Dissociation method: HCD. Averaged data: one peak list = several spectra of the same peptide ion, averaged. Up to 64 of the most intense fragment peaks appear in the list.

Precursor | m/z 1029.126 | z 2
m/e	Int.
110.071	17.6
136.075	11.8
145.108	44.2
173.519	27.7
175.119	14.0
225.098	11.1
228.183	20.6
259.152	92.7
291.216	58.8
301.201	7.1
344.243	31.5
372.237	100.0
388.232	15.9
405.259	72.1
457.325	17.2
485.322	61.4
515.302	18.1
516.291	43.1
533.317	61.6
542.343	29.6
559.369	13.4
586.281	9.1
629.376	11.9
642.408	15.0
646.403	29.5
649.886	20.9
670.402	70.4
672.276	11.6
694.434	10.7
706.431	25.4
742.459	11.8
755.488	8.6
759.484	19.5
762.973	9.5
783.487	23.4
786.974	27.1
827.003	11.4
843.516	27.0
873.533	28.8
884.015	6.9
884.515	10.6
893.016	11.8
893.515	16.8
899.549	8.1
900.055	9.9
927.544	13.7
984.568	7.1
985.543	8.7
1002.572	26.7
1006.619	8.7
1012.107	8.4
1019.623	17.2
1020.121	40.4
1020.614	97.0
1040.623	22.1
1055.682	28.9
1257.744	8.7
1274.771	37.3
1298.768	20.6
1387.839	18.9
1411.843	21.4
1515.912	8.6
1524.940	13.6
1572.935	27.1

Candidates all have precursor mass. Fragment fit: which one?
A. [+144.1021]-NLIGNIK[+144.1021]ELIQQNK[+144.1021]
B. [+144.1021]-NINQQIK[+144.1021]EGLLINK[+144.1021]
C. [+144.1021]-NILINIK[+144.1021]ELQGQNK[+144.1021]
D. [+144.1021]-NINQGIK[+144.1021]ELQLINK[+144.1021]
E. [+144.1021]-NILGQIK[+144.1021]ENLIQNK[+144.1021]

It's E: [+144.1021]-NILGQIK[+144.1021]ENLIQNK[+144.1021]. For the b and y ions, the match counts are 17 for A, 8 for B, 14 for C, 11 for D and 29 for E.

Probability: 99%
Peak identities: 372.237 b2; 1020.614 prec-NH3 2+; 259.152 b1; 405.259 y2; 670.402 b5; 533.317 y3; 485.322 b3; 291.216 y1; 145.108 whole tag; 516.291 y3-NH3; 1020.121 prec-H2O 2+; 1274.771 y8; 344.243 a2; 542.343 b4; 646.403 y4; 1055.682 b7; 873.533 y6; 1572.935 y11; 786.974 y11 2+; 843.516 y12 2+; 1002.572 y7; 706.431 b10 2+; 783.487 b6; 1411.843 b10; 649.886 b9 2+; 1298.768 b9; 759.484 y5; 515.302 y3-H2O; 457.325 a3; 388.232 y2-NH3; 642.408 a5; 1524.940 b11; 629.376 y4-NH3; 742.459 y5-NH3; 827.003 b12 2+; 694.434 y9 2+; 884.515 b13 2+ isotope; 900.055 y13 2+; 762.973 b11 2+; 1257.744 y8-NH3; 985.543 y7-NH3; 755.488 a6; 1515.912 y10; 984.568 y7-H2O; 884.015 b13 2+